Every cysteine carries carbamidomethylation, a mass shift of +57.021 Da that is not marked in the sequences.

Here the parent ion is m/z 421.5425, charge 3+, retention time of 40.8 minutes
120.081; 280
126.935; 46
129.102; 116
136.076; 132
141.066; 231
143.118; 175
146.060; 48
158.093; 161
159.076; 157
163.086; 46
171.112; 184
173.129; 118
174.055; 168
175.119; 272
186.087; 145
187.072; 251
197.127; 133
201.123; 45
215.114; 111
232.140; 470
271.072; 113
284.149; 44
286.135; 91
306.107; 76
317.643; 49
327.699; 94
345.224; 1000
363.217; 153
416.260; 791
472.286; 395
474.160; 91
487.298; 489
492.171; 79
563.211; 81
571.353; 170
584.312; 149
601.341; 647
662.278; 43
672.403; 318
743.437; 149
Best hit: ADW(kyn)DAVNAAIGR
Certainty: low
Other candidates: ADW(kyn)DAVNAALGR, low
Observed mass: 1261.606 Da
What each peak is, assuming the first:
internal AV-CO	143.118
y1-NH3	158.093
a2	159.076
internal AV	171.112
y1	175.119
internal NA	186.087
b2	187.072
y2-NH3	215.114
y2	232.140
internal DW(kyn)	306.107
y3	345.224
y4	416.260
b4-H2O	474.160
y5	487.298
b4	492.171
b5	563.211
y6-NH3	584.312
y6	601.341
b6	662.278

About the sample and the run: Proteins were proteolysed with trypsin. The method of fragmentation was HCD.